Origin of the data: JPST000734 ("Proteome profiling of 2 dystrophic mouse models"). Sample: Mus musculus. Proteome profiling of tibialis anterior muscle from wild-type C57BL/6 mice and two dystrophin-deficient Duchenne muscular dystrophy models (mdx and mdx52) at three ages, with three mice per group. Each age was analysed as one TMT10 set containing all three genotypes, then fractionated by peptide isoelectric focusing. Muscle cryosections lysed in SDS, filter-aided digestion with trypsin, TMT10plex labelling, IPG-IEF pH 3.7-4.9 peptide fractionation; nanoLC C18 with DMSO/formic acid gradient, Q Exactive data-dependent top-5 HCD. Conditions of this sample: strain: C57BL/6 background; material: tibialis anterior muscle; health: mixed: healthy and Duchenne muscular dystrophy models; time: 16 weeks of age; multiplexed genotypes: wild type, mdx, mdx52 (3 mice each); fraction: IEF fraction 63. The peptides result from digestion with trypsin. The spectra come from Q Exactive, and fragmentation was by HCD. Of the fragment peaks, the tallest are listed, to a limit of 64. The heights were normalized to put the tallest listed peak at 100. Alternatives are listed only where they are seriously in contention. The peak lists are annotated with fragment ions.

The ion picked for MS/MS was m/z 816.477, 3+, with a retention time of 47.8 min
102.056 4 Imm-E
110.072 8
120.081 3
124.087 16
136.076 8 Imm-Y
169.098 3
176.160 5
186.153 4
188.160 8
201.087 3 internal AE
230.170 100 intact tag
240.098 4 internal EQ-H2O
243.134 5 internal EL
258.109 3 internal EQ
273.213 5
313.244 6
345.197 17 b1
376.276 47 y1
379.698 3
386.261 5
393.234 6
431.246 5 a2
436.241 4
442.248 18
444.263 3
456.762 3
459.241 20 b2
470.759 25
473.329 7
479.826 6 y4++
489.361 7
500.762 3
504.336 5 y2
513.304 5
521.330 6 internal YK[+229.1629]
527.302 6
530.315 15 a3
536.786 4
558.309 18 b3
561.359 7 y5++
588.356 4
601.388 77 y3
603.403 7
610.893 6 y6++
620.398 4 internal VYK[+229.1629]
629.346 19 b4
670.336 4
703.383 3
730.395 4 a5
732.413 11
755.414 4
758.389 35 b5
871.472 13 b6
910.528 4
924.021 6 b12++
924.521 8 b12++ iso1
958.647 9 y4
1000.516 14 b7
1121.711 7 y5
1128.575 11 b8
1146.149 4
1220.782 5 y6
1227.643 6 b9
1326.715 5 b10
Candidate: [+229.1629]-DNVAELEQVVYK[+229.1629]PQK[+229.1629] (prob. 99%)
Explained intensity: 71% | Bonds covered: 14 of 14 | Protein match: Antiviral innate immune response receptor RIG-I (Rigi, Q6Q899) | Protein's organism: Mus musculus | Order taken from the database: none